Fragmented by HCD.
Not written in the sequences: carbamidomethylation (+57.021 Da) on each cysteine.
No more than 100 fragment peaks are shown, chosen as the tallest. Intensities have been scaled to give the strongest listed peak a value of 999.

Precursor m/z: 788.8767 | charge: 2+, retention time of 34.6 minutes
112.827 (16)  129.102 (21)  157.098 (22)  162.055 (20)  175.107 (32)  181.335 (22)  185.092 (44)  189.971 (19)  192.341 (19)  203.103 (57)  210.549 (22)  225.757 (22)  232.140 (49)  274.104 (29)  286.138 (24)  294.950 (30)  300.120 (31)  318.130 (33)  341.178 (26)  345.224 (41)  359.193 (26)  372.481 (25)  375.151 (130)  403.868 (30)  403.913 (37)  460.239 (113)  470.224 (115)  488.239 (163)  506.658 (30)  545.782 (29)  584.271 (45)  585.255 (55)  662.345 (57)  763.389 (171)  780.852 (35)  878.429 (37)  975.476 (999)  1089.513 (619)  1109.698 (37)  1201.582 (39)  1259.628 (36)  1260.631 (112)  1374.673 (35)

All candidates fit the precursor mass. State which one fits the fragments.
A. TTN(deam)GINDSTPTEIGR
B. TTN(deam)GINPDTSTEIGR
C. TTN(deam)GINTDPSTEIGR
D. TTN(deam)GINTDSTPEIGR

(B)
How many b and y ions match? 10 for A, 13 for B, 11 for C and 10 for D.

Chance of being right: 0.99
Assignments: 175.107 (a2) | 185.092 (b2-H2O) | 203.103 (b2) | 232.140 (y2) | 274.104 (int TN(deam)G) | 286.138 (int N(deam)GI) | 300.120 (b3-H2O) | 318.130 (b3) | 345.224 (y3) | 375.151 (b4) | 460.239 (a5) | 470.224 (b5-H2O) | 488.239 (b5) | 584.271 (b6-H2O) | 585.255 (b6-NH3) | 662.345 (y6) | 763.389 (y7) | 878.429 (y8) | 975.476 (y9) | 1089.513 (y10) | 1259.628 (y12) | 1374.673 (y13)